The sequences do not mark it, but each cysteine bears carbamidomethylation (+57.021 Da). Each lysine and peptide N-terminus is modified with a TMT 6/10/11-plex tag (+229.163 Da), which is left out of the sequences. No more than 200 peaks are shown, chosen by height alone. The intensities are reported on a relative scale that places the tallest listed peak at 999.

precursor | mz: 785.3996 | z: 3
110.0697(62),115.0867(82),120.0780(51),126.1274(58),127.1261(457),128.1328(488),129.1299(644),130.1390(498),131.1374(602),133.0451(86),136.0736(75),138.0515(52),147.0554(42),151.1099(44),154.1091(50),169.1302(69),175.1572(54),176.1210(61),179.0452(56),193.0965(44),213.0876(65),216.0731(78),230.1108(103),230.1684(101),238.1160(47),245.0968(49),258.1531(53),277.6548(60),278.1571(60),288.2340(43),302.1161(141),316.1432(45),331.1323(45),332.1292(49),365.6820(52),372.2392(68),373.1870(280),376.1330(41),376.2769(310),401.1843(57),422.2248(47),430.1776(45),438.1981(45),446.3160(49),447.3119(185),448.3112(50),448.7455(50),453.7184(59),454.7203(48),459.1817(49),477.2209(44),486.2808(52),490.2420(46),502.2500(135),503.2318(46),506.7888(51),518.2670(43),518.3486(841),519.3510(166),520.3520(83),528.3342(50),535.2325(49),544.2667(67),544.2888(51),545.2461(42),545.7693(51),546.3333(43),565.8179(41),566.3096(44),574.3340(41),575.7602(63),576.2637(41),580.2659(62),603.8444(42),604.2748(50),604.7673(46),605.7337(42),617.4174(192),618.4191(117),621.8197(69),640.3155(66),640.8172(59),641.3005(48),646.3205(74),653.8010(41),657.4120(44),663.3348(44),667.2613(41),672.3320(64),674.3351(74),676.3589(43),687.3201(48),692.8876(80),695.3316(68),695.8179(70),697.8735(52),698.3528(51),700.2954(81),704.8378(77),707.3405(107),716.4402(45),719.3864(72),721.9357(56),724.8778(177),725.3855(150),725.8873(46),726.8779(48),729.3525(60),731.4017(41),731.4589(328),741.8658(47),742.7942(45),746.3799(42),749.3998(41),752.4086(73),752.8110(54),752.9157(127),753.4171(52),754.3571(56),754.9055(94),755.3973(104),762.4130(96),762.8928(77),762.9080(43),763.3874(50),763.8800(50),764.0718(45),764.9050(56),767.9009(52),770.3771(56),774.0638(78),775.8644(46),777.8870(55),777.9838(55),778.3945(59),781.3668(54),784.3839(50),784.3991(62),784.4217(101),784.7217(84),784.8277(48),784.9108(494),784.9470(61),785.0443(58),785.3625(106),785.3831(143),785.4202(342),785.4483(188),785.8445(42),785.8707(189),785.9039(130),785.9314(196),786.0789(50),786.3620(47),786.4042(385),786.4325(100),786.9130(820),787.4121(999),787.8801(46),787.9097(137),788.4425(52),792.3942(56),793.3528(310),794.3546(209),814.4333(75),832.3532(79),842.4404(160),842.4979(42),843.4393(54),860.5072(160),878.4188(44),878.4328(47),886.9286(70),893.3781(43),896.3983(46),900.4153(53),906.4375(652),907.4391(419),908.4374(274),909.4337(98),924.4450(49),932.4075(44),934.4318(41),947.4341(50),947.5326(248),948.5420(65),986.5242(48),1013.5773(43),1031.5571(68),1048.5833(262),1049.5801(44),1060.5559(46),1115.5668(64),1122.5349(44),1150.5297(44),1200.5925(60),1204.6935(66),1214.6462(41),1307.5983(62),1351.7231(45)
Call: AQGCM[+15.9949]LPM[+15.9949]GVTSENVAAK (prob. 99%)
PTMs: oxidation on M5 and oxidation on M8 | Chemical formula: C92[13C]8H170N24[15N]2O32S3 | Calculated mass: 2353.1846 Da | Precursor error: -3.2 ppm | Intensity explained: 43% | Bonds covered: 15 of 17 | Precursor neutral mass: 2353.177 Da
Marked peaks:
126.1274  reporter
127.1261  reporter
128.1328  reporter
129.1299  reporter
130.1390  reporter
131.1374  reporter
230.1684  cleaved tag
302.1161  PM[+15.9949]G internal
376.2769  y1
401.1843  PM[+15.9949]GV internal
447.3119  y2
448.3112  y2 iso1
486.2808  b3
518.3486  y3
519.3510  y3 iso1
520.3520  y3 iso2
565.8179  y9-NH3++
574.3340  y9++
617.4174  y4
618.4191  y4 iso1
646.3205  b4
676.3589  y11++
692.8876  y12-CH4SO++
724.8778  y12++
725.3855  y12++ iso1
725.8873  y12++ iso2
729.3525  b5-CH4SO
731.4589  y5
764.0718  precursor-CH4SO+++
793.3528  b5
794.3546  b5 iso1
842.4404  b6-CH4SO
842.4979  y6-H2O
843.4393  b6-CH4SO iso1
860.5072  y6
906.4375  b6
907.4391  b6 iso1
908.4374  b6 iso2
909.4337  b6 iso3
947.5326  y7
948.5420  y7 iso1
1031.5571  y8-NH3
1048.5833  y8
1049.5801  y8 iso1
1122.5349  a8
1150.5297  b8
1351.7231  y11

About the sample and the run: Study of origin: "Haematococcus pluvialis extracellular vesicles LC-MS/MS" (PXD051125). Conditions of this sample: organism: Haematococcus pluvialis; material: extracellular vesicles from culture medium; treatment: high light (350 µmol/m2/s) and sodium acetate (45 mM) stress; extract: exosome protein extraction kit, tryptic peptides; method: TMT labelling, HPLC fractionation, LC-MS/MS. Proteins were cut into peptides with trypsin.